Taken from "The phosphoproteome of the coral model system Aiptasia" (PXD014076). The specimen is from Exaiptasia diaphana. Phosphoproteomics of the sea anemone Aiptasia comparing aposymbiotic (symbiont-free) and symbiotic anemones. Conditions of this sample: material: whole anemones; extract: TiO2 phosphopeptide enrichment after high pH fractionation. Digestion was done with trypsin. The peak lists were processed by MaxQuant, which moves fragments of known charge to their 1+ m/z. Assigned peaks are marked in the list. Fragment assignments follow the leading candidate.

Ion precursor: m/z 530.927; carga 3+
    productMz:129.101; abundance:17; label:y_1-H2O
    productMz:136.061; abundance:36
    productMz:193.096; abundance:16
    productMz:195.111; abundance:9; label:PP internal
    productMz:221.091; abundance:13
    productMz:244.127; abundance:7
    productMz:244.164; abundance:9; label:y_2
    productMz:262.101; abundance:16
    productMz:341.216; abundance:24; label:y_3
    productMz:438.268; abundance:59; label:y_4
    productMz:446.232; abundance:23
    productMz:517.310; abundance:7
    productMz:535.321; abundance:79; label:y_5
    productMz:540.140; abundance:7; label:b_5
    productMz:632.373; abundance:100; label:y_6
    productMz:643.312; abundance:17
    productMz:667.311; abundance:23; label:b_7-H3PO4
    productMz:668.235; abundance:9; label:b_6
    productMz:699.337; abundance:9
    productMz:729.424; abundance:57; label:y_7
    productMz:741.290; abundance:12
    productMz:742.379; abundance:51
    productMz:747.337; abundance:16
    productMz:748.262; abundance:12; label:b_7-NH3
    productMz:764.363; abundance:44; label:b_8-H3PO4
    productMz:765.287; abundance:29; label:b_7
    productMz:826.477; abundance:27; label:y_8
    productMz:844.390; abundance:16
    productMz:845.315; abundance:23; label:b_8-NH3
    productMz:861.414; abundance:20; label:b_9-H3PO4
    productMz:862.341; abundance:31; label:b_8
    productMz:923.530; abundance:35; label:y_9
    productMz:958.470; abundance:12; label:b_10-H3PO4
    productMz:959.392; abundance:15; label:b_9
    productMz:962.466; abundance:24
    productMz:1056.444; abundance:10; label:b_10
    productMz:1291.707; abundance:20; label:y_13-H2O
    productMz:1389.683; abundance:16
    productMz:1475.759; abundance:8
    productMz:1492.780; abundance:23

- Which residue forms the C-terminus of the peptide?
  Lysine [K].

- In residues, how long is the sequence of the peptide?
  Residue count: 15.

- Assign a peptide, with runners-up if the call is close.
  S[Phospho]NSGNKPPPPPPPPK [probable]; SNS[Phospho]GNKPPPPPPPPK [unlikely]
The peaks do not settle the modification site.